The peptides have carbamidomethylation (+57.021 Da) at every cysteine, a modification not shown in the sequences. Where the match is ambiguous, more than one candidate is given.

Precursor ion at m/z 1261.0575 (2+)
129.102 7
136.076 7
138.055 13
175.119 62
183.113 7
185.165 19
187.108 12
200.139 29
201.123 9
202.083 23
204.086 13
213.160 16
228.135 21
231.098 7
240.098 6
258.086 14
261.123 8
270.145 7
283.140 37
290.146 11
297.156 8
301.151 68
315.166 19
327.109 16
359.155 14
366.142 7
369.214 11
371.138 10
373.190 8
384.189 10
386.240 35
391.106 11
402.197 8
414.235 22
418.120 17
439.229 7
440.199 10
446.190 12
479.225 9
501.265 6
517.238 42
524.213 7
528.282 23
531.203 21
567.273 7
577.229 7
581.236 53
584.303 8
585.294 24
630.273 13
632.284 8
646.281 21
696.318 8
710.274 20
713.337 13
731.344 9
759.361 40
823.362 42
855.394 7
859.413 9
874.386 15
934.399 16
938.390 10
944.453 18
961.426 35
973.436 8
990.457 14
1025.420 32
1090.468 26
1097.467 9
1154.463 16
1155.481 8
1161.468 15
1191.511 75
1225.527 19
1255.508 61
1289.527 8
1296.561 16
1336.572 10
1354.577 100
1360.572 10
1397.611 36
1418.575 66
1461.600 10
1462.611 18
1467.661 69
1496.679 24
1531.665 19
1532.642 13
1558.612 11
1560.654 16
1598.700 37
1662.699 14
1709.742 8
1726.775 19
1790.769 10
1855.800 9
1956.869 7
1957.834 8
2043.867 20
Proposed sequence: VSNISTEQMLYTESDLEGSM(ox)DR (confident)
Chemical formula: C102H165N27O43S2
Monoisotopic mass: 2520.0996 Da
Error: +0.3 ppm
Intensity explained: 62%
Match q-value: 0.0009
Measured neutral mass: 2520.100 Da
Peaks accounted for: {"imm(Y)": 136.076, "y1": 175.119, "b2": 187.108, "b3-H2O": 283.140, "y2": 290.146, "SNI-H2O internal": 297.156, "b3": 301.151, "SNI internal": 315.166, "TEQ internal": 359.155, "QML internal": 373.190, "a4": 386.240, "SNIS internal": 402.197, "b4": 414.235, "STEQ internal": 446.190, "b5": 501.265, "y5-CH4SO": 517.238, "y4": 524.213, "y5": 581.236, "b6-H2O": 584.303, "b6-NH3": 585.294, "y6-CH4SO": 646.281, "y6": 710.274, "y7-CH4SO": 759.361, "y7": 823.362, "b8": 859.413, "y8-CH4SO": 874.386, "y8": 938.390, "y9-CH4SO": 961.426, "b9-NH3": 973.436, "b9": 990.457, "y9": 1025.420, "y10-CH4SO": 1090.468, "y10": 1154.463, "y11-CH4SO": 1191.511, "y11": 1255.508, "y12-CH4SO": 1354.577, "y12": 1418.575, "y13-CH4SO": 1467.661, "y13": 1531.665, "y14-CH4SO": 1598.700, "y14": 1662.699, "y15": 1790.769, "y16-CH4SO": 1855.800}

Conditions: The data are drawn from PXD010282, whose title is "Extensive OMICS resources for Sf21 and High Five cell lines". Species in the dataset: Spodoptera frugiperda and Trichoplusia ni. Sample conditions: strain: Sf21; material: cells; extract: tryptic peptides, high pH reversed-phase prefractionated; method: MaxQuant Andromeda peak list, HCD FTMS. Protein cleavage by trypsin. These are deconvoluted peaks, so an ion of higher charge, the precursor included, can appear at its 1+ m/z.